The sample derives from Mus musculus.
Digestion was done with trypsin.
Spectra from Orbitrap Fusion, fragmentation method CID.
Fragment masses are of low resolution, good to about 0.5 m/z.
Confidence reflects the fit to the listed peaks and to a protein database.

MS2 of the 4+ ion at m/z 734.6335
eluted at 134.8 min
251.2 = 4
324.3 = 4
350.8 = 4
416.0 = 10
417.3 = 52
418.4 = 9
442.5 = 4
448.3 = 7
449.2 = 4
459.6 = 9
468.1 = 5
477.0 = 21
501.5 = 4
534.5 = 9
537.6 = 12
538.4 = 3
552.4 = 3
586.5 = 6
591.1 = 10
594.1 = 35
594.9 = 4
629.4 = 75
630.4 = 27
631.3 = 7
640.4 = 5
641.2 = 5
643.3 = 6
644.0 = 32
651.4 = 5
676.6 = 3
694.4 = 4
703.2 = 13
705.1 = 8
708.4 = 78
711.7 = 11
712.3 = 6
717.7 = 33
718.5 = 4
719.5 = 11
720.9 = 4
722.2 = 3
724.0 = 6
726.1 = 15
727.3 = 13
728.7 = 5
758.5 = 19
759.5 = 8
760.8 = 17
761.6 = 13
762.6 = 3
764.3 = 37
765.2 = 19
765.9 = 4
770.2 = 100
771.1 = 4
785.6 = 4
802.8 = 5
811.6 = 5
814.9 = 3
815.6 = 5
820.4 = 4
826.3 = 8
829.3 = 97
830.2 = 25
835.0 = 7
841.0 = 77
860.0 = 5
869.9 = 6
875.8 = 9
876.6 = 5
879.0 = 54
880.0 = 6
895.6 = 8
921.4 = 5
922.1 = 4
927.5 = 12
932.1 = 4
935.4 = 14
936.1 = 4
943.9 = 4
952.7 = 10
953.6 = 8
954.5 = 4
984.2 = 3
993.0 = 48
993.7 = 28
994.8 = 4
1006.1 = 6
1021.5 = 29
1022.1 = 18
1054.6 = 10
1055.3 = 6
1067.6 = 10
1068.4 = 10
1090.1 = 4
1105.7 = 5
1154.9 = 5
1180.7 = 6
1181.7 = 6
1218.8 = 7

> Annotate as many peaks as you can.
417.3 y4, 418.4 y4+i, 477.0 y9^2, 501.5 b2, 534.5 y10^2, 537.6 b7^2, 591.1 y11^2, 594.1 b8^2, 629.4 y6, 630.4 y6+i, 640.4 y12^2, 703.2 y19^3, 705.1 y13^2, 708.4 b10^2, 728.7 b4, 758.5 y7, 759.5 y7+i, 811.6 b5-18, 829.3 b12^2, 875.8 y16^2, 895.6 y8, 932.1 y17^2, 935.4 b14^2 or y9-17, 952.7 y9, 953.6 y9+i, 993.0 b15^2, 1021.5 b16^2, 1067.6 y10, 1180.7 y11

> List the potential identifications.
[TMT6plex]-RDVQTPFLVELEVLDGHEPDGGQR
Posterior probability: 99%

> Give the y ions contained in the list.
y4, y6, y7, y8, y9, y10, y11, y12, y13, y16, y17 and y19.